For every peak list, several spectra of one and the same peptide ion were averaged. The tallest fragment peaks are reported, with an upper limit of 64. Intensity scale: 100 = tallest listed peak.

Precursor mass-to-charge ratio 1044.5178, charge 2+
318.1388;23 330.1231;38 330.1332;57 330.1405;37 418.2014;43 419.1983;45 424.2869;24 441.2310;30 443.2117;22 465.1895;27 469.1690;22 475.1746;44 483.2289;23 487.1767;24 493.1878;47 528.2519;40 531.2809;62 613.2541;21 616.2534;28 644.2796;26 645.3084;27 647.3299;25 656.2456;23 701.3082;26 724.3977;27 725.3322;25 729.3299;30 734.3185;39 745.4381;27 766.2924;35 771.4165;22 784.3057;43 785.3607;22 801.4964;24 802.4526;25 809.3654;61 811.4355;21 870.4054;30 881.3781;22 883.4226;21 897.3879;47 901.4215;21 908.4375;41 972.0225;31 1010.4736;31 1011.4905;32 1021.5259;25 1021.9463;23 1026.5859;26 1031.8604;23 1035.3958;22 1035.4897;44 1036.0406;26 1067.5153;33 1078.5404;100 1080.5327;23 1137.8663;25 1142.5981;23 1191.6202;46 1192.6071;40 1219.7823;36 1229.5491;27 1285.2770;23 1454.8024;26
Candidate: EAEYYQLLGLVDYINER
Reliability: 0.99
Chemical formula: C95H142N22O31; Explained intensity: 41%; Bonds covered: 11 of 16
Fragment matches: 330.1332 [b3], 418.2014 [y3], 465.1895 [a4], 475.1746 [b4-H2O], 493.1878 [b4], 531.2809 [y4], 656.2456 [b5], 766.2924 [b6-H2O], 784.3057 [b6], 809.3654 [y6], 897.3879 [b7], 908.4375 [y7], 1010.4736 [b8], 1011.4905 [b8 M+1], 1021.5259 [y8], 1035.4897 [prec-H2O++], 1078.5404 [y9], 1191.6202 [y10], 1192.6071 [y10 M+1]

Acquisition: Taxonomy: Zea mays. Tandem mass spectra were obtained by CID.